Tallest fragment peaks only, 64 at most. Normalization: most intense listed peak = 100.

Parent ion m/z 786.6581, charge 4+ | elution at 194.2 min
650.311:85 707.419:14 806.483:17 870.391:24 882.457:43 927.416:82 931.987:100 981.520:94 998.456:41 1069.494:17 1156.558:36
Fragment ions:
ion	m/z
y6	650.311
y8	870.391
y9	927.416
y10	998.456
y11	1069.494
b10	1156.558
b16 2+	882.457
b17 2+	931.987
b18 2+	981.520
Candidate: ALDKVEAQWDPRPSLGVVLAAGGYPGDYAK
Probability correct: 90%
PTMs: none
Intensity explained: 94%
Cleavages seen: 9 of 29
Species: Pseudomonas putida
Neutral mass: 3142.603 Da
Residues whose order the peaks leave open: A1-D10, P11-G16, G23-Y24, P25-K30

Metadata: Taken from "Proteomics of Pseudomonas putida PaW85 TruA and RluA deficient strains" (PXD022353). Sample: Pseudomonas putida KT2440. Recorded for this sample: strain: PaW85 (KT2440 isogenic); material: whole cells; genotype: rluA deletion; medium: M9 glucose + casamino acids; time: mid-log phase. The proteins had been digested by trypsin. The data come from LTQ Orbitrap XL.